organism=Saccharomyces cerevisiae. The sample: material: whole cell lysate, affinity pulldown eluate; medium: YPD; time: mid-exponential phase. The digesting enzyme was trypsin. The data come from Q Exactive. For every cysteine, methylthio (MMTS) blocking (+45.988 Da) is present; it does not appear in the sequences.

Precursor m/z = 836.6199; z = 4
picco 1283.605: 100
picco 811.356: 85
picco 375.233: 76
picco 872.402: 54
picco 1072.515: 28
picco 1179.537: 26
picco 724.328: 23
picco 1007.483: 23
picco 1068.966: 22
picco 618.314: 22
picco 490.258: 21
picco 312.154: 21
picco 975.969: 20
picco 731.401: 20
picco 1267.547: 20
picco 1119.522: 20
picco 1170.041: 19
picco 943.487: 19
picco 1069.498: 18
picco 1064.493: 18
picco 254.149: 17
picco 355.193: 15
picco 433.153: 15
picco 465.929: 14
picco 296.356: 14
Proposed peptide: LSESEQHYFNSYDHYGIHEEM[Oxidation]LQDTVR, very likely, 90%
PTMs: oxidation on M21; Error: -0.6 ppm; Share of listed intensity explained: 50%; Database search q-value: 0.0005; Organism: Saccharomyces cerevisiae
Marked peaks: 375.23 [y3]; 490.26 [y4]; 618.31 [y5]; 731.40 [y6]; 1007.48 [y8]; 872.40 [y14 2+]; 811.36 [b7]; 1072.52 [y9-CH4SO]; 312.15 [b3-H2O]; 433.15 [int(SESE)]